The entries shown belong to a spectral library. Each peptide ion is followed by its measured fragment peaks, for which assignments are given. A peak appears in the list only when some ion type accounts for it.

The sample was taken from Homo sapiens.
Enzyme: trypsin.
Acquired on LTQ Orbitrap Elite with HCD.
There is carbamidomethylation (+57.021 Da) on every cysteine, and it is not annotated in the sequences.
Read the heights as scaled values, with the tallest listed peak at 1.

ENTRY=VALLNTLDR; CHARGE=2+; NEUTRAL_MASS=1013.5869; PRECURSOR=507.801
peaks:
143.118(0.47) [a2]  157.133(0.13) [int(AL-CO)]  158.093(0.02) [y1-NH3]  171.113(0.72) [b2]  175.119(0.34) [y1]  185.128(0.07) [int(AL)]  199.181(0.20) [int(LL-CO)]  216.097(0.04) [int(NT)]
227.175(0.07) [int(LL)]  228.134(0.03) [int(LN)]  273.119(0.02) [y2-NH3]  284.196(0.26) [b3]  290.145(0.04) [y2]  311.170(0.03) [int(LNT-H2O)]  329.180(0.03) [int(LNT)]  386.202(0.03) [y3-NH3]
403.231(0.09) [y3]  486.266(0.02) [y4-H2O]  487.255(0.03) [y4-NH3]  504.276(0.22) [y4]  600.308(0.05) [y5-H2O]  601.294(0.16) [y5-NH3]  618.320(0.99) [y5]  713.396(0.03) [y6-H2O]
714.381(0.10) [y6-NH3]  731.403(1.00) [y6]  826.472(0.02) [y7-H2O]  827.457(0.04) [y7-NH3]  844.487(0.73) [y7]  915.523(0.45) [y8]
Reliability: 99%

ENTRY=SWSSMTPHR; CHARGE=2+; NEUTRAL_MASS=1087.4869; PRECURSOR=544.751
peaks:
159.091(0.09) [immonium W]  175.119(0.13) [y1]  235.118(0.02) [int(PH)]  246.124(0.56) [a2]  274.118(0.27) [b2]  312.176(0.02) [y2]  343.142(0.02) [b3-H2O]  361.150(0.02) [b3]
392.204(0.07) [y3-NH3]  399.187(0.01) [y7-H2O++]  409.230(0.18) [y3]  430.170(0.02) [b4-H2O]  492.270(0.01) [y4-H2O]  492.718(0.01) [y8-NH3++]  493.252(0.01) [y4-NH3]  510.277(0.12) [y4]
535.747(0.01) [p-H2O++]  641.320(0.10) [y5]  711.324(0.01) [y6-NH3]  728.350(0.25) [y6]  797.370(0.06) [y7-H2O]  798.361(0.08) [y7-NH3]  815.382(1.00) [y7]
Reliability: 99%

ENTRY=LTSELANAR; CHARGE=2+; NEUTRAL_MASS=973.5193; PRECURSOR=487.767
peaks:
158.092(0.02) [y1-NH3]  161.092(0.03) [int(TS-CO)]  171.076(0.05) [int(TS-H2O)]  175.119(0.08) [y1]  186.086(0.02) [int(AN)]  187.144(0.36) [a2]  189.087(0.08) [int(TS)]  197.128(0.11) [b2-H2O]
199.071(0.02) [int(SE-H2O)]  215.139(0.17) [b2]  217.082(0.09) [int(SE)]  229.130(0.01) [y2-NH3]  246.156(0.04) [y2]  284.162(0.05) [b3-H2O]  300.118(0.03) [int(TSE-H2O)]  312.155(0.01) [int(SEL-H2O)]
318.128(0.02) [int(TSE)]  330.168(0.03) [int(SEL)]  343.171(0.03) [y3-NH3]  360.199(0.08) [y3]  371.696(0.02) [y7-H2O++]  414.207(0.04) [y4-NH3]  431.236(0.30) [y4]  527.295(0.02) [y5-NH3]
544.320(0.40) [y5]  655.348(0.02) [y6-H2O]  673.361(0.21) [y6]  742.379(0.04) [y7-H2O]  743.372(0.03) [y7-NH3]  760.394(1.00) [y7]  843.428(0.03) [y8-H2O]  861.442(0.33) [y8]
Reliability: 99%

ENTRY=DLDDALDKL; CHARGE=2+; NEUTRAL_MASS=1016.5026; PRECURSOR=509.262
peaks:
132.102(0.03) [y1]  201.123(1.00) [a2]  229.118(0.13) [b2]  260.195(0.13) [y2]  300.154(0.02) [int(DAL)]  302.097(0.13) [int(DDA)]  344.145(0.02) [b3]  357.213(0.03) [y3-H2O]
375.223(0.12) [y3]  488.310(0.04) [y4]  530.210(0.04) [b5]  559.344(0.07) [y5]  674.367(0.06) [y6]  771.388(0.04) [y7-H2O]  789.399(0.21) [y7]
Reliability: 99%